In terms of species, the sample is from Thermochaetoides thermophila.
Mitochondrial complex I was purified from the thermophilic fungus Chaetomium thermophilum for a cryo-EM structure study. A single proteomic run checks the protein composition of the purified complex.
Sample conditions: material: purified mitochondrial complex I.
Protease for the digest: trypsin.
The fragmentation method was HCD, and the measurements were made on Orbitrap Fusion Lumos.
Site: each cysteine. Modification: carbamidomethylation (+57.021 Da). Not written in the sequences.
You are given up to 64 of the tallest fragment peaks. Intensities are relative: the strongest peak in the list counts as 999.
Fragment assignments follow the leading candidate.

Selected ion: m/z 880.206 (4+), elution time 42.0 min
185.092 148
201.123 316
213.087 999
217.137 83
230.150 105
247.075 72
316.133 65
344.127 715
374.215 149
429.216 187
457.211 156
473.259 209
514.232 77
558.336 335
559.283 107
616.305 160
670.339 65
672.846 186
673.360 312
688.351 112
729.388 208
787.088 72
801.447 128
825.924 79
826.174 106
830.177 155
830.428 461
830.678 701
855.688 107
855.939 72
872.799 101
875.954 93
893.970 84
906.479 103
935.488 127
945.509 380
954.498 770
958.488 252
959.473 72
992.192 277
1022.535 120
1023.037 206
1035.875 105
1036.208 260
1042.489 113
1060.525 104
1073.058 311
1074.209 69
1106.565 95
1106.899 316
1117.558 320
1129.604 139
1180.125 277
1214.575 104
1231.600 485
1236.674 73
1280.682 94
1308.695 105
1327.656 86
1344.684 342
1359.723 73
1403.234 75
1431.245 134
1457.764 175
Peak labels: y3 +AQR (374.215), y5 +AI (558.336), y6 +D (673.360), y9 +GSK (945.509), y9++ (473.259), y11 +GD (1117.558), y11++ (559.283), y12 +N (1231.600), y12++ (616.305), y13 +L (1344.684), y13++ (672.846), y14 +I (1457.764), y14++ (729.388), y17++ +DTI (893.970), y18++ +E (958.488), y19++ +K (1022.535), y20++ +T (1073.058), y21++ +I (1129.604), y22++ +T (1180.125), y22+++ (787.088), y23++ +I (1236.674), y25++ +GS (1308.695), y25+++ (872.799), y26+++ +T (906.479), y27+++ +S (935.488), y28++ +G (1431.245), y28+++ (954.498), y29+++ +L (992.192), y30+++ +M (1035.875), y31+++ +D (1074.209), y32+++ +P (1106.565), y32++++ (830.177), b2 +VT (201.123), y12-NH3 (1214.575), y13-NH3 (1327.656), parent-NH3++++ (875.954), int. PD-CO (185.092), int. PD (213.087), int. TK (230.150), int. DM (247.075), int. PDM (344.127), int. PDML (457.211), int. PDMLG (514.232), y32++++ 13C (830.428), y32++++ 13C2 (830.678), y19++ 13C (1023.037), y30+++ 13C (1036.208), y32+++ 13C (1106.899)
Sequences that fit:
* VTPDMLGSTGSITITKEDTIILNGDGSKDAIAQR (prob. 99%)
PTMs: none
Calculated mass: 3516.7981 Da
Matched intensity: 88%
Bond coverage: 23 of 33
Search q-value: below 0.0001
Residues the ladder does not order: V1-T2, G10-S11, D18-I20, G24-D25, G26-K28, A30-I31, A32-R34